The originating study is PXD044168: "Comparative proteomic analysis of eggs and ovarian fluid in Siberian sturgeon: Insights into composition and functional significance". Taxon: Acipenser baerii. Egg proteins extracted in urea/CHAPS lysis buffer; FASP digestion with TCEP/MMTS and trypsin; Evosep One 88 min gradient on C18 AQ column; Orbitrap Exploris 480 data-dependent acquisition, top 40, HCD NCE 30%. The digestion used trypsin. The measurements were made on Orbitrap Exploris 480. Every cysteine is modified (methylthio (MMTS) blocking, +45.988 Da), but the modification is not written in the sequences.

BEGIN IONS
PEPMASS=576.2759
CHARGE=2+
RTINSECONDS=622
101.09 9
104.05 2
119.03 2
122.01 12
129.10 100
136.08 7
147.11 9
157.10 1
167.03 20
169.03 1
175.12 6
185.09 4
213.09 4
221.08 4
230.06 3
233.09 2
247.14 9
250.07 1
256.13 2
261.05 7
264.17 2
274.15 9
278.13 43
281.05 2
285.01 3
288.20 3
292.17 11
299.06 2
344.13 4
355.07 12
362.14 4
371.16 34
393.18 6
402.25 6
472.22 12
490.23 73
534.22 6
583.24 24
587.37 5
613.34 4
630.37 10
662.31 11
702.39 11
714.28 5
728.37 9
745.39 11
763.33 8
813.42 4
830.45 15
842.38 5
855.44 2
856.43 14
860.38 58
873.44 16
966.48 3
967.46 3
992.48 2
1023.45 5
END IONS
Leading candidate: KYPSADPN[+0.9840]MK (75%)
Measured neutral mass: 1150.537 Da
Fragment matches:
ion	m/z
imm. M	104.05
y(1)-H2O	129.10
imm. Y	136.08
y(1)	147.11
internal PSA	256.13
a(2)	264.17
b(5)²⁺	274.15
b(2)	292.17
internal PN[+0.9840]M	344.13
internal PSAD	371.16
y(3)	393.18
y(4)-H2O	472.22
y(4)	490.23
internal PSADPN[+0.9840]	583.24
b(6)	662.31
y(7)	763.33
y(8)-H2O	842.38
y(8)	860.38
y(9)	1023.45